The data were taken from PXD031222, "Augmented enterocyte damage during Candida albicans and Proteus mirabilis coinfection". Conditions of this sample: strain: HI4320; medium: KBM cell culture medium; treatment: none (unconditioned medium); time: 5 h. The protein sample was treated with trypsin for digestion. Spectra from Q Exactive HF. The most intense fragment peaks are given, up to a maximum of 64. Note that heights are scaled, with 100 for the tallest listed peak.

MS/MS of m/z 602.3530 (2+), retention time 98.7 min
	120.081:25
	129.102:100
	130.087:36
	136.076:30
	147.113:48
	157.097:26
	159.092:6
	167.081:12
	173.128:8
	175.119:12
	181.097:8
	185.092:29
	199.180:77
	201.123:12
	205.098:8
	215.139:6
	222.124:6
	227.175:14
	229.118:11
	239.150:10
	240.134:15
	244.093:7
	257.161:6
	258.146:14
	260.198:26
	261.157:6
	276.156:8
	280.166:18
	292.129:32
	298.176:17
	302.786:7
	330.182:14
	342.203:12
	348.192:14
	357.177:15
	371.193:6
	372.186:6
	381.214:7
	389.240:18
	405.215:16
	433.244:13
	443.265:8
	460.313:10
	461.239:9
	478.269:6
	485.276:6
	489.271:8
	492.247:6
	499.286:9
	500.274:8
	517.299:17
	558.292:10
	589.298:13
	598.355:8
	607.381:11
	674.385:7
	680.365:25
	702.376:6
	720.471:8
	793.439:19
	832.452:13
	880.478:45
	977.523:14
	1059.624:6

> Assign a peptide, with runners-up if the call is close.
LIPSLYQLEK (prob. 99%)

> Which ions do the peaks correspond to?
  129.102 y1-H2O
  130.087 y1-NH3
  136.076 imm Y
  147.113 y1
  199.180 a2
  227.175 b2
  258.146 y2-H2O
  276.156 y2
  280.166 internal IPS-H2O
  298.176 internal IPS
  371.193 internal QLE
  389.240 y3
  405.215 internal LYQ
  461.239 internal PSLY
  489.271 y8(2+)
  492.247 internal SLYQ
  499.286 y4-H2O
  500.274 y4-NH3
  517.299 y4
  589.298 internal PSLYQ
  680.365 y5
  793.439 y6
  880.478 y7
  977.523 y8
Likely co-fragmented peptide: KQDIIFSILK [z=2] - b2 257.161, y2 260.198, b3 372.186, y4 460.313, b4 485.276, b5 598.355, y5 607.381, y6 720.471, b7 832.452